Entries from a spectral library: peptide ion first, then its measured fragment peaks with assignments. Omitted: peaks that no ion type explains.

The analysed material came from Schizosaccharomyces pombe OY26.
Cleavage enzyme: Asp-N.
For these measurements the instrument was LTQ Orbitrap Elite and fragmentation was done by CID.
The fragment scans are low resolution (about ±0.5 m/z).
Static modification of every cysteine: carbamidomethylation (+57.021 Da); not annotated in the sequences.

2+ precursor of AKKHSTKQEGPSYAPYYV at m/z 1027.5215
-----
447.4, 85 <b4-H2O>
541.2, 469 <y4>
542.3, 83 <y4 M+1>
612.2, 108 <y5>
757.3, 140 <y6-H2O or b14++>
781.4, 152 <b7>
782.5, 59 <b7 M+1>
864.0, 104 <y15++>
887.8, 548 <b16++>
891.6, 112 <b8-H2O>
928.1, 74 <y16++>
1038.5, 90 <b9>
1095.6, 79 <b10>
1425.7, 63 <b13-NH3>
1442.8, 263 <b13>
1443.8, 180 <b13 M+1>
1495.8, 114 <b14-H2O>
1496.8, 155 <b14-NH3>
1497.8, 66 <b14-NH3 M+1>
1513.8, 999 <b14>
1514.8, 787 <b14 M+1>
1589.8, 104 <y14>
1590.9, 68 <y14 M+1>
1726.9, 132 <y15>
1727.9, 116 <y15 M+1>
-----
Match confidence: high

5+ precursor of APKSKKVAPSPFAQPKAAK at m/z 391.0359
-----
279.1, 146 <b3-H2O>
297.3, 48 <b3>
303.3, 80 <b9+++>
320.0, 998 <y9+++>
332.4, 649 <b10+++>
357.3, 189 <y7++>
364.7, 184 <b11+++>
413.9, 110 <b12+++>
430.8, 529 <y8++>
479.3, 999 <y9++>
489.0, 228 <b10-H2O++>
498.0, 552 <b10++>
514.2, 101 <y5>
-----
Match confidence: high